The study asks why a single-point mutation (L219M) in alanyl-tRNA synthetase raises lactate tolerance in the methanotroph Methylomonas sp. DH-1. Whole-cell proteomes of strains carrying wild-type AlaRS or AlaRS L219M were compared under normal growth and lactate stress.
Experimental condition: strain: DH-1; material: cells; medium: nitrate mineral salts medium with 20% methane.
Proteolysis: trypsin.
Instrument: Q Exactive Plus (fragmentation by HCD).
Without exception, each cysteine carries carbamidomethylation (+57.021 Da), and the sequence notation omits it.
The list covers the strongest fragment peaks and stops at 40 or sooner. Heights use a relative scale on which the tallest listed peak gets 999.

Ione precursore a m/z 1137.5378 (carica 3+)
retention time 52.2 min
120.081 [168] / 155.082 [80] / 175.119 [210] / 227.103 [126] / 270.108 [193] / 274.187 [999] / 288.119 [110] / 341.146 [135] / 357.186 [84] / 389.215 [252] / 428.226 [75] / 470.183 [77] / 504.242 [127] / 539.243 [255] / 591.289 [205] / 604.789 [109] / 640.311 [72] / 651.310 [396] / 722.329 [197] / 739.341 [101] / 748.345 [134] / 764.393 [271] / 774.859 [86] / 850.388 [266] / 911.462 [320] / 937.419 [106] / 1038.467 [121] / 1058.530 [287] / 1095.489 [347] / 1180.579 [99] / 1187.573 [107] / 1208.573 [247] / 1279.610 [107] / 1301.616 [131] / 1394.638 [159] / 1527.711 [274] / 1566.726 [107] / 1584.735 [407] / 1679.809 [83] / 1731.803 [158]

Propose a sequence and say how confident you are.
RAEAYMQSTGIADTALFGPENEFFIFDDVR (almost certain)

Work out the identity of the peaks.
y1 175.119
y2 274.187
y3 389.215
y4 504.242
y5 651.310
y6 764.393
y7 911.462
y8 1058.530
y9 1187.573
y10 1301.616
y12 1527.711
y13 1584.735
y14 1731.803
b3 357.186
b4 428.226
b5 591.289
b6 722.329
b7 850.388
b8 937.419
b9 1038.467
b10 1095.489
b11 1208.573
b11^2 604.789
b12 1279.610
b12^2 640.311
b13 1394.638
b14^2 748.345
b15 1566.726
b16 1679.809
b10-H2O^2 539.243
b14-H2O^2 739.341
b15-H2O^2 774.859
a11 1180.579
int GP 155.082
int PE 227.103
int ADT-H2O 270.108
int ADT 288.119
int PEN 341.146
F immonium 120.081

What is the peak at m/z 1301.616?
m/z 1301.616 corresponds to y10, i.e. the last 10 residues (NEFFIFDDVR), charge 1+.

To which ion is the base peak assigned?
Peak m/z 274.187 -> y2: the last 2 residues (VR), charge 1+.

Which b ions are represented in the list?
b3, b4, b5, b6, b7, b8, b9, b10, b11, b12, b13, b14, b15 and b16.

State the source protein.
Glutamine synthetase (glnA, A0A177PDV5, Methylomonas koyamae), residues 111 to 140.